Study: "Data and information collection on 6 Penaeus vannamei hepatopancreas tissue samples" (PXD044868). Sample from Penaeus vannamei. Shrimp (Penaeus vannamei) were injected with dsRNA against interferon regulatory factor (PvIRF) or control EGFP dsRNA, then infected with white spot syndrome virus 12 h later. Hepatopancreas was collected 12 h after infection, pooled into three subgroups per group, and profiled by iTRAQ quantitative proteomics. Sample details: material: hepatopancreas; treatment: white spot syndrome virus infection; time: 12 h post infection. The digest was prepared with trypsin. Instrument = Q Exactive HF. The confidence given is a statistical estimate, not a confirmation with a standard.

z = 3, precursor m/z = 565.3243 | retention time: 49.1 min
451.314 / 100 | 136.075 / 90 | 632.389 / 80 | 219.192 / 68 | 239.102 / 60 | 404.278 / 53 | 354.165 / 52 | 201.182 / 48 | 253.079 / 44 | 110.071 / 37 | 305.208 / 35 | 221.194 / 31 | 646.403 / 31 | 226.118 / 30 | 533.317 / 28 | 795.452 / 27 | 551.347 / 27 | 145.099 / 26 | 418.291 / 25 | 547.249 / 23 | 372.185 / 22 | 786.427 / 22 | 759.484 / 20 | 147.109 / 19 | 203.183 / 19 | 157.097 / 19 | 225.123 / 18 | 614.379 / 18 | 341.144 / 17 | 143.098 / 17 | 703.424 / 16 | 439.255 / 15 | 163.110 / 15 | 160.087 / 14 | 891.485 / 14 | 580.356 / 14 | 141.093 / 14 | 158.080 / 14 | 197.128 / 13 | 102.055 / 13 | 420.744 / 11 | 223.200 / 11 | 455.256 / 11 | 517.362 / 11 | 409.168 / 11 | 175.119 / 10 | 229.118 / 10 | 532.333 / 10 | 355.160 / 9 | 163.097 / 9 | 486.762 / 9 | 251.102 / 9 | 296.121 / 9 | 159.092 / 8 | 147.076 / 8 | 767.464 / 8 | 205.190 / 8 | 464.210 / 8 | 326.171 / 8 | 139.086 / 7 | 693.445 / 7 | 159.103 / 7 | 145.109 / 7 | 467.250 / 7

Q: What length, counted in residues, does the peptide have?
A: 9 residues.

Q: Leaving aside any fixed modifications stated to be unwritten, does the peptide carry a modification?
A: Yes. To be listed: an iTRAQ 8-plex tag on the N-terminus and an iTRAQ 8-plex tag on K9.

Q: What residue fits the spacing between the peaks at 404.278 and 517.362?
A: The interval measures 113.084 and matches leucine or isoleucine (L/I), residue mass 113.084.

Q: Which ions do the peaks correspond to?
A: y1 (451.314), y2 (614.379), y4 (786.427), b1 (404.278), b2 (517.362), b3 (632.389), b4 (795.452), Imm-Y (136.075), whole tag (305.208)

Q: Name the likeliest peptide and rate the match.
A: (+304.21)-VIDYLGDYK(+304.21) (0.99)

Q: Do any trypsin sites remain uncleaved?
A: It has none.

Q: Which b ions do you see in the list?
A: b1, b2, b3 and b4.

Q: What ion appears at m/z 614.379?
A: The peak at m/z 614.379 is the ion y2, which here means the last 2 residues (YK), charge 1+.